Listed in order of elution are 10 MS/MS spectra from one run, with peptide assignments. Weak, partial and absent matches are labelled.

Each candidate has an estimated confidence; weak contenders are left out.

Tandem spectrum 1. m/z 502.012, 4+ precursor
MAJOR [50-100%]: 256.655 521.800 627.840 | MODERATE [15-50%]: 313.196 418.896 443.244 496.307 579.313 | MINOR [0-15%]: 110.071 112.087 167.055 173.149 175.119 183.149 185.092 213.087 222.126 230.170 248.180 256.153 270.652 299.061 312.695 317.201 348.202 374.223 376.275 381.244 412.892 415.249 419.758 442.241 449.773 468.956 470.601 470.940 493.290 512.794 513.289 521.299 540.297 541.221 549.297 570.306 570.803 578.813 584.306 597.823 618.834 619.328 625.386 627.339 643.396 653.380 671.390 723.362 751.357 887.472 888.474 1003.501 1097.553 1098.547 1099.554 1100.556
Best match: [+229.1629]-SGS[+79.9663]PLPN[+0.9840]GSHQTK[+229.1629]R
Conf.: strong, 90%
Mods: a TMT 6/10/11-plex tag on the N-terminus, phosphorylation on S3, deamidation on N7 and a TMT 6/10/11-plex tag on K13; Chemical formula: C76[13C]8H140N23[15N]2O29P; Protein's organism: Danio rerio
Fragment assignments: immonium H = 110.071 | immonium R-NH3 = 112.087 | y1+ = 175.119 | internal PN[+0.9840]-CO = 185.092 | internal PN[+0.9840] = 213.087 | cleaved tag = 230.170 | b1+ = 317.201 | y7+++ = 348.202 | b2+ = 374.223 | y4++ = 381.244 | y9+++ = 418.896 | b3-H3PO4+ = 443.244 | y5++ = 449.773 | y6++ = 493.290 | y7-H2O++ = 512.794 | y7-NH3++ = 513.289 | y7++ = 521.800 | b4-H3PO4+ = 540.297 | b3+ = 541.221 | y8-H2O++ = 570.306 | y8-NH3++ = 570.803 | y8++ = 579.313 | y9-H2O++ = 618.834 | y9-NH3++ = 619.328 | y9++ = 627.840 | b5-H3PO4+ = 653.380 | a5+ = 723.362 | b5+ = 751.357

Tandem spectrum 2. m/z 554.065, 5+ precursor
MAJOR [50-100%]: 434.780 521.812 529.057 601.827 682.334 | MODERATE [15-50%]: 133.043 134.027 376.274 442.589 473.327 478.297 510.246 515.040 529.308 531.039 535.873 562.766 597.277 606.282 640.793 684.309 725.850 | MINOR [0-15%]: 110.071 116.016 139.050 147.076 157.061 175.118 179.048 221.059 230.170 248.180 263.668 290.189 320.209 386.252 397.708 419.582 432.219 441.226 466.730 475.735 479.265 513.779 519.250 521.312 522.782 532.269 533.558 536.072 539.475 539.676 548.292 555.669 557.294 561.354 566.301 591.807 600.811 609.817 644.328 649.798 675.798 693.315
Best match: [+229.1629]-RAS[+79.9663]IGSSSSSSSC[+57.0215]C[+57.0215]SSPAARPK[+229.1629] picked at isotope +1
Conf.: very strong, 98%
Mods: a TMT 6/10/11-plex tag on the N-terminus, phosphorylation on S3, carbamidomethylation on C13, carbamidomethylation on C14 and a TMT 6/10/11-plex tag on K22; Chemical formula: C101[13C]8H188N33[15N]2O42PS2; Protein's organism: Danio rerio
Fragment assignments: immonium C(cam) = 133.043 | cleaved tag = 230.170 | b3-H3PO4++ = 263.668 | y6+++ = 290.189 | b4-H3PO4++ = 320.209 | y1+ = 376.274 | y5++ = 386.252 | b5++ = 397.708 | b6-H2O++ = 432.219 | y6++ = 434.780 | b6++ = 441.226 | y2+ = 473.327 | b7-H2O++ = 475.735 | y7++ = 478.297 | b8-H3PO4++ = 479.265 | b8-H2O++ = 519.250 | y8++ = 521.812 | b9-H3PO4++ = 522.782 | b9-H2O++ = 562.766 | b10-H3PO4++ = 566.301 | y9++ = 601.827 | b10-H2O++ = 606.282 | b11-H3PO4++ = 609.817 | b11-H2O++ = 649.798 | b12-H2O++ = 693.315

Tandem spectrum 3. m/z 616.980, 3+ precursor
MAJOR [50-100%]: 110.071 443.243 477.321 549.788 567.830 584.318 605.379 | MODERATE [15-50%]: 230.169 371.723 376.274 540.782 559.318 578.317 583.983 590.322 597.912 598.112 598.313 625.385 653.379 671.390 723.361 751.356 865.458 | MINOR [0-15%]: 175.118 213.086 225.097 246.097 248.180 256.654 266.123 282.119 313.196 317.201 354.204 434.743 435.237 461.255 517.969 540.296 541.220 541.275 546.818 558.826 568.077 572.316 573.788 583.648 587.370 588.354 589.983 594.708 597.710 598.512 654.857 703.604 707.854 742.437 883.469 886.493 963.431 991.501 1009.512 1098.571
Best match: [+229.1629]-SGS[+79.9663]PLPN[+0.9840]GSHQTK[+229.1629]
Conf.: strong, 90%
Mods: a TMT 6/10/11-plex tag on the N-terminus, phosphorylation on S3, deamidation on N7 and a TMT 6/10/11-plex tag on K13; Chemical formula: C70[13C]8H128N19[15N]2O28P; Protein's organism: Danio rerio
Fragment assignments: immonium H = 110.071 | internal PN[+0.9840] = 213.086 | internal SH = 225.097 | cleaved tag = 230.169 | internal HQ = 266.123 | internal GSH = 282.119 | b1+ = 317.201 | y4++ = 371.723 | y1+ = 376.274 | y6-H2O++ = 434.743 | y6-NH3++ = 435.237 | b3-H3PO4+ = 443.243 | y2+ = 477.321 | b4-H3PO4+ = 540.296 | y8-H2O++ = 540.782 | b3+ = 541.220 | y8-NH3++ = 541.275 | y8++ = 549.788 | b10-H3PO4++ = 573.788 | precursor-H3PO4+++ = 584.318 | y3-H2O+ = 587.370 | y3-NH3+ = 588.354 | y3+ = 605.379 | b5-H3PO4+ = 653.379 | y10++ = 654.857 | a5+ = 723.361 | y4+ = 742.437 | b5+ = 751.356 | b7-H3PO4+ = 865.458 | y6+ = 886.493 | b7+ = 963.431 | b9-H3PO4+ = 1009.512 | y8+ = 1098.571

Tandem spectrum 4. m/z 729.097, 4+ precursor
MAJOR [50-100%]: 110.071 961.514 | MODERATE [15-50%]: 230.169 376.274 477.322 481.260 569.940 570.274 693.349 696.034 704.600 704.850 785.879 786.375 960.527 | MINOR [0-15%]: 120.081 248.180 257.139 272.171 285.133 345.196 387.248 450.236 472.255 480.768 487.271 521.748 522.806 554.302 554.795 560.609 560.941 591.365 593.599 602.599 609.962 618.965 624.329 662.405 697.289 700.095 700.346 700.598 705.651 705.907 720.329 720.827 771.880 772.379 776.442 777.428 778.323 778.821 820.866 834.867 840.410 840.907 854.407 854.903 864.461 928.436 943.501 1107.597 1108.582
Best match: [+229.1629]-DAAHS[+79.9663]PHNSQSNIHFPSN[+0.9840]ANTK[+229.1629]
Conf.: moderate, 75%
Could also be: [+229.1629]-DAAHS[+79.9663]PHN[+0.9840]SQSNIHFPSNANTK[+229.1629] [very weak, 10%]
Protein's organism: Danio rerio
Fragment assignments (top candidate): immonium H = 110.071 | immonium F = 120.081 | cleaved tag = 230.169 | internal HF-CO = 257.139 | internal HF = 285.133 | b1+ = 345.196 | y1+ = 376.274 | y7-H2O++ = 472.255 | y2+ = 477.322 | y7++ = 481.260 | b3+ = 487.271 | y8++ = 554.795 | y3+ = 591.365 | b14+++ = 602.599 | b4+ = 624.329 | y4+ = 662.405 | b5-H3PO4+ = 693.349 | precursor-H3PO4++++ = 704.600 | precursor-H3PO4++++ isotope = 704.850 | y5+ = 777.428 | b12++ = 778.323 | b12++ isotope = 778.821 | b13-H3PO4++ = 785.879 | b13-H3PO4++ isotope = 786.375 | b13++ = 834.867 | b14-H3PO4++ = 854.407 | b14-H3PO4++ isotope = 854.903 | y6+ = 864.461 | y7-H2O+ = 943.501 | y7+ = 961.514 | y8+ = 1108.582

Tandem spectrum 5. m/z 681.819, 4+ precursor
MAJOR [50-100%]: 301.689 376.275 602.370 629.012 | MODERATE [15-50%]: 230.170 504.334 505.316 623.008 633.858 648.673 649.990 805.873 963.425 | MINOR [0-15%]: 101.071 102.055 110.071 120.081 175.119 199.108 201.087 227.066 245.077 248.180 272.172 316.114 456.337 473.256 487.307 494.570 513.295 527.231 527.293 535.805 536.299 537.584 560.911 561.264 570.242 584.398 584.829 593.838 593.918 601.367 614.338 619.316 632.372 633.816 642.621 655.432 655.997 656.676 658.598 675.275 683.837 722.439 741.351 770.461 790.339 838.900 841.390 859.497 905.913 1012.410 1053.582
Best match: [+229.1629]-LLHEHGHN[+0.9840]S[+79.9663]EDEAEDVPEK[+229.1629]
Conf.: strong, 90%
Mods: a TMT 6/10/11-plex tag on the N-terminus, deamidation on N8, phosphorylation on S9 and a TMT 6/10/11-plex tag on K19; Chemical formula: C107[13C]8H177N28[15N]2O44P; Protein's organism: Danio rerio
Fragment assignments: immonium E = 102.055 | immonium H = 110.071 | internal EA = 201.087 | internal ED-H2O = 227.066 | cleaved tag = 230.170 | internal ED = 245.077 | y3++ = 301.689 | internal DEA = 316.114 | y1+ = 376.275 | b2+ = 456.337 | y6++ = 473.256 | y2-H2O+ = 487.307 | y2+ = 505.316 | b11+++ = 527.231 | b7++ = 527.293 | b12+++ = 570.242 | b13+++ = 593.918 | y3+ = 602.370 | b9-H3PO4++ = 619.316 | b15+++ = 675.275 | b10-H3PO4++ = 683.837 | b4+ = 722.439 | b11-H3PO4++ = 741.351 | b11++ = 790.339 | b12-H3PO4++ = 805.873 | b13-H3PO4++ = 841.390 | b5+ = 859.497 | b14-H3PO4++ = 905.913 | b15-H3PO4++ = 963.425 | b15++ = 1012.410 | b7+ = 1053.582

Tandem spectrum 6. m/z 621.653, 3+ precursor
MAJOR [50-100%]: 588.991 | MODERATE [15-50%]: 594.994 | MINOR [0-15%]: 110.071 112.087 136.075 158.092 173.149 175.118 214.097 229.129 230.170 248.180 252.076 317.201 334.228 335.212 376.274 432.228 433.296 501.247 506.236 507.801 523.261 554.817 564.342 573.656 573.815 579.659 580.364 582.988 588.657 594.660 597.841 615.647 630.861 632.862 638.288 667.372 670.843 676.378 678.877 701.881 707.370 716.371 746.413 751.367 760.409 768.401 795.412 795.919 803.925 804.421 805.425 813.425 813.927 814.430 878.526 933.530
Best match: [+229.1629]-SN[+0.9840]S[+79.9663]GVK[+229.1629]LDNYAR
Conf.: strong, 90%
Mods: a TMT 6/10/11-plex tag on the N-terminus, deamidation on N2, phosphorylation on S3 and a TMT 6/10/11-plex tag on K6; Chemical formula: C71[13C]8H130N19[15N]2O28P
Fragment assignments: immonium R-NH3 = 112.087 | immonium Y = 136.075 | y1-NH3+ = 158.092 | y1+ = 175.118 | y2-NH3+ = 229.129 | cleaved tag = 230.170 | b1+ = 317.201 | b2+ = 432.228 | b3-H3PO4+ = 501.247 | y4-NH3+ = 506.236 | b6-H3PO4++ = 507.801 | y4+ = 523.261 | y7++ = 554.817 | b7-H3PO4++ = 564.342 | precursor-H3PO4+++ = 588.991 | precursor-H2O+++ = 615.647 | y9++ = 632.862 | y5+ = 638.288 | y10-H3PO4++ = 667.372 | b8++ = 670.843 | b9-H3PO4++ = 678.877 | y6+ = 751.367 | b10-H3PO4++ = 760.409

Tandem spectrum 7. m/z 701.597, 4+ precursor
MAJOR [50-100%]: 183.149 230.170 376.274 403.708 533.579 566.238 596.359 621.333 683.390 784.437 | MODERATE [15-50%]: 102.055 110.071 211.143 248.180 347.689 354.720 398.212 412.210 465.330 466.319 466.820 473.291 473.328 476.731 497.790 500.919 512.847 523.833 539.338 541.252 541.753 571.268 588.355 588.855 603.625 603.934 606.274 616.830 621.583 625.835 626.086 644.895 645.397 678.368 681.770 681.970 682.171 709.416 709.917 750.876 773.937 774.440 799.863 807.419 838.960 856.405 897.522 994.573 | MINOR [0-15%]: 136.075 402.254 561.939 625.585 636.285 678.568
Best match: [+229.1629]-ARS[+79.9663]VT[+79.9663]PDRN[+0.9840]GHDLPITSGYK[+229.1629]
Conf.: strong, 90%
Mods: a TMT 6/10/11-plex tag on the N-terminus, phosphorylation on S3, phosphorylation on T5, deamidation on N9 and a TMT 6/10/11-plex tag on K20; Chemical formula: C109[13C]8H191N31[15N]2O42P2; Protein's organism: Danio rerio
Fragment assignments: immonium H = 110.071 | immonium Y = 136.075 | cleaved tag = 230.170 | y1+ = 376.274 | b5-H3PO4++ = 403.708 | y7++ = 497.790 | y2+ = 539.338 | b12+++ = 566.238 | y3+ = 596.359 | b13+++ = 603.934 | b14+++ = 636.285 | y4+ = 683.390 | y5+ = 784.437 | b12-H3PO4++ = 799.863 | b13-H3PO4++ = 856.405 | y6+ = 897.522 | y7+ = 994.573

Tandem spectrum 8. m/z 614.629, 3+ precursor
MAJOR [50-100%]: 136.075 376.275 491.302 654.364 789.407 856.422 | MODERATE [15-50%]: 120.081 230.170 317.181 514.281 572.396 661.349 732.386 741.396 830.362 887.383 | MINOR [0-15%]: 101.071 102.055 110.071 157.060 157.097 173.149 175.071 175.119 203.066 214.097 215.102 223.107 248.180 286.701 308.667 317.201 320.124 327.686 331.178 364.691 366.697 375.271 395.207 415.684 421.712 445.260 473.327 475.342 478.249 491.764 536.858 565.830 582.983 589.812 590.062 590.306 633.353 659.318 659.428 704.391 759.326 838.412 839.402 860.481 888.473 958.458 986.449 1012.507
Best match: [+229.1629]-SQS[+79.9663]FAGVN[+0.9840]SYDK[+229.1629]
Conf.: strong, 90%
Mods: a TMT 6/10/11-plex tag on the N-terminus, phosphorylation on S3, deamidation on N8 and a TMT 6/10/11-plex tag on K12; Chemical formula: C72[13C]8H123N16[15N]2O29P; Protein's organism: Danio rerio
Fragment assignments: immonium Q = 101.071 | immonium F = 120.081 | immonium Y = 136.075 | internal GV = 157.097 | internal N[+0.9840]S-CO = 175.071 | internal N[+0.9840]S = 203.066 | internal VN[+0.9840] = 215.102 | cleaved tag = 230.170 | b1+ = 317.201 | y3++ = 327.686 | y1+ = 376.275 | b2+ = 445.260 | y6++ = 478.249 | y2+ = 491.302 | b3-H3PO4+ = 514.281 | y3+ = 654.364 | b4-H3PO4+ = 661.349 | b5-H3PO4+ = 732.386 | y4+ = 741.396 | b4+ = 759.326 | b6-H3PO4+ = 789.407 | b5+ = 830.362 | y5-H2O+ = 838.412 | y5-NH3+ = 839.402 | y5+ = 856.422 | b6+ = 887.383 | b7-H3PO4+ = 888.473 | a7+ = 958.458 | b7+ = 986.449 | y7+ = 1012.507

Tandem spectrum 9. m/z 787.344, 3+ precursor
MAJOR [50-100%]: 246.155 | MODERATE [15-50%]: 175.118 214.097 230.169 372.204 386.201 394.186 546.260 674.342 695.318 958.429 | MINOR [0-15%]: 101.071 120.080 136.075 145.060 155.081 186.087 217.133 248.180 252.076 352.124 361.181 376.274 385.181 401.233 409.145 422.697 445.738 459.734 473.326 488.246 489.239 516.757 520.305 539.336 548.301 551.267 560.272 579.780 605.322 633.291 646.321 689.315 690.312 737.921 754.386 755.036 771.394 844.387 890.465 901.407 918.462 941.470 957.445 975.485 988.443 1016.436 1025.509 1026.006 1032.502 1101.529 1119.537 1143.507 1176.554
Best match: [+229.1629]-GNFGS[+79.9663]PFGGSGQGGGPGSGGAN[+0.9840]AR
Conf.: strong, 90%
Mods: a TMT 6/10/11-plex tag on the N-terminus, phosphorylation on S5 and deamidation on N22; Chemical formula: C92[13C]4H144N30[15N]O37P; Protein's organism: Danio rerio
Fragment assignments: immonium Q = 101.071 | immonium F = 120.080 | internal GS = 145.060 | internal GP = 155.081 | y1+ = 175.118 | internal GQ = 186.087 | cleaved tag = 230.169 | y2+ = 246.155 | y3+ = 361.181 | y9-H2O++ = 385.181 | y9++ = 394.186 | b2+ = 401.233 | y10++ = 422.697 | y5+ = 489.239 | a3+ = 520.305 | y6+ = 546.260 | b3+ = 548.301 | b4+ = 605.322 | y7+ = 633.291 | b5-H3PO4+ = 674.342 | y8+ = 690.312 | b6-H3PO4+ = 771.394 | y10+ = 844.387 | y11+ = 901.407 | b7-H3PO4+ = 918.462 | y12+ = 958.429 | b8-H3PO4+ = 975.485 | a7+ = 988.443 | b7+ = 1016.436 | b9-H3PO4+ = 1032.502 | b10-H3PO4+ = 1119.537 | y14+ = 1143.507 | b11-H3PO4+ = 1176.554

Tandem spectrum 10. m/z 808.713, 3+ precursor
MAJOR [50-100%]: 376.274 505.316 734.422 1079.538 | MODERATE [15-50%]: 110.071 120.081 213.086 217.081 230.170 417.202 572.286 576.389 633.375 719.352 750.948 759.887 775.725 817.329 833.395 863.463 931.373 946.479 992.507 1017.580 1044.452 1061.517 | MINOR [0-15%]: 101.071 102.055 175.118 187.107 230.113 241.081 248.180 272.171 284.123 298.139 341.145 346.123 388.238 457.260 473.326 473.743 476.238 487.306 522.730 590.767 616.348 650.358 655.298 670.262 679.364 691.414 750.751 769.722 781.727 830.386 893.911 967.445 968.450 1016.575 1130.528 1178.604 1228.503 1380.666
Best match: [+229.1629]-SAS[+79.9663]DFNLN[+0.9840]SVSEETQEK[+229.1629]
Conf.: strong, 85%
Could also be: [+229.1629]-SAS[+79.9663]DFNLNSVSEETQEK[+229.1629] picked at isotope +1 [very weak, 5%]
Deamidation and a 13C precursor both add about 1 Da.
Mods: a TMT 6/10/11-plex tag on the N-terminus, phosphorylation on S3, deamidation on N8 and a TMT 6/10/11-plex tag on K17; Chemical formula: C93[13C]8H161N22[15N]2O42P; Protein's organism: Danio rerio
Fragment assignments (top candidate): immonium Q = 101.071 | immonium E = 102.055 | immonium F = 120.081 | internal SV = 187.107 | internal SE = 217.081 | internal TQ = 230.113 | cleaved tag = 230.170 | internal SEE = 346.123 | y1+ = 376.274 | b2+ = 388.238 | b3-H3PO4+ = 457.260 | y2-H2O+ = 487.306 | y2+ = 505.316 | b4-H3PO4+ = 572.286 | y3-NH3+ = 616.348 | y3+ = 633.375 | b4+ = 670.262 | b5-H3PO4+ = 719.352 | y4+ = 734.422 | b5+ = 817.329 | b6-H3PO4+ = 833.395 | y5+ = 863.463 | b6+ = 931.373 | b7-H3PO4+ = 946.479 | y6+ = 992.507 | b7+ = 1044.452 | y7+ = 1079.538 | y8+ = 1178.604 | b9-H2O+ = 1228.503 | y10+ = 1380.666

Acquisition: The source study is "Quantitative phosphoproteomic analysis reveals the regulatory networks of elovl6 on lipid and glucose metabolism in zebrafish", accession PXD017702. Derived from Danio rerio. The sample: material: liver; extract: IMAC phosphopeptide enrichment; tmt mix: wild type and elovl6 knockout livers. For digestion, trypsin was used. Fragmentation by HCD; spectra measured on Q Exactive Plus.